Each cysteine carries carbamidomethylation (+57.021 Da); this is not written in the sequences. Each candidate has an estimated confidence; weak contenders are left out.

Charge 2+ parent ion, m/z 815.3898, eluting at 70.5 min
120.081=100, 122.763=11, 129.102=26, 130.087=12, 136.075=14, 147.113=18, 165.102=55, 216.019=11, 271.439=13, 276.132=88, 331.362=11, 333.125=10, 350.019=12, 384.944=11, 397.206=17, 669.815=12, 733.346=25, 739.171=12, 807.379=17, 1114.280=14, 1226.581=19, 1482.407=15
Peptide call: FQQTQDELDKSYK (prob. 90%)
Mods: none; Elemental formula: C71H108N18O26; Intensity explained: 61%; Bond coverage: 4 of 12; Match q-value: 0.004; Protein: Calponin-homology (CH) domain-containing protein (TRIADDRAFT_61380, B3SAU1); Order not fixed by the main ion series: F1-Q2, T4-K10, S11-Y12
Explained peaks: 120.08 -> imm(F), 129.10 -> y1-H2O, 130.09 -> y1-NH3, 136.08 -> imm(Y), 147.11 -> y1, 276.13 -> b2, 397.21 -> y3, 733.35 -> b12-H2O 2+, 1226.58 -> y10

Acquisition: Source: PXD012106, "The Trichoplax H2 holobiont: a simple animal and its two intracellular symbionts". The analysed material came from Trichoplax sp. H2. The digest was prepared with trypsin. Spectra were acquired by HCD fragmentation; the instrument was Q Exactive.